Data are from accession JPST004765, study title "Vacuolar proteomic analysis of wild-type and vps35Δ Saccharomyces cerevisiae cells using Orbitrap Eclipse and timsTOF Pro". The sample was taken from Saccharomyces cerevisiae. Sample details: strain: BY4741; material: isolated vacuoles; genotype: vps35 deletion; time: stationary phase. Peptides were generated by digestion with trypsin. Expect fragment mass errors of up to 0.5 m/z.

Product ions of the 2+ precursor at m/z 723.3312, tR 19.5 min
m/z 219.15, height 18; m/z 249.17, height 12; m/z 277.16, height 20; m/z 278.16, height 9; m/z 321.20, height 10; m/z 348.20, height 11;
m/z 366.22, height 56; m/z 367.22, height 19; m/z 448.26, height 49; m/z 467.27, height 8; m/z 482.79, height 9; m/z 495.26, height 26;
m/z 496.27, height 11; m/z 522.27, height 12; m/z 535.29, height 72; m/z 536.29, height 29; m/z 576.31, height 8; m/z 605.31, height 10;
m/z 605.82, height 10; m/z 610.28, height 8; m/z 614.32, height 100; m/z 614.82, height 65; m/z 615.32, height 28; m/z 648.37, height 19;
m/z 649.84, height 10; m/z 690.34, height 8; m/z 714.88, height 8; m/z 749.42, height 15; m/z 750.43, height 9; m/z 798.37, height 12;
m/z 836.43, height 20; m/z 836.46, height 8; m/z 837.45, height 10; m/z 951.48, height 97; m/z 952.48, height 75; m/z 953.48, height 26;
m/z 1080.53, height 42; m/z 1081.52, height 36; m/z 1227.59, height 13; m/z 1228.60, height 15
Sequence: FAFEN[Deamidated]STISWDK, 99%
Modifications: deamidation on N5; Elemental formula: C67H92N14O22; Precursor mass error: -2.2 ppm; Bond coverage: 9 of 11; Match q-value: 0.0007; Measured neutral mass: 1444.648 Da; Stretches of unproven order: W10-K12
Interpreted peaks: 614.32 -> y10^2, 951.48 -> y8, 952.48 -> y8+i, 535.29 -> y4, 366.22 -> b3, 448.26 -> y3, 1080.53 -> y9, 1081.52 -> y9+i, 536.29 -> y4+i, 495.26 -> b4, 836.43 -> y7, 367.22 -> b3+i, 648.37 -> y5, 219.15 -> b2, 749.42 -> y6, 1227.59 -> y10, 798.37 -> b7, 496.27 -> b4+i, 348.20 -> b3-H2O, 605.31 -> y10-H2O^2, 649.84 -> y11^2, 750.43 -> y6+i, 610.28 -> b5, 467.27 -> a4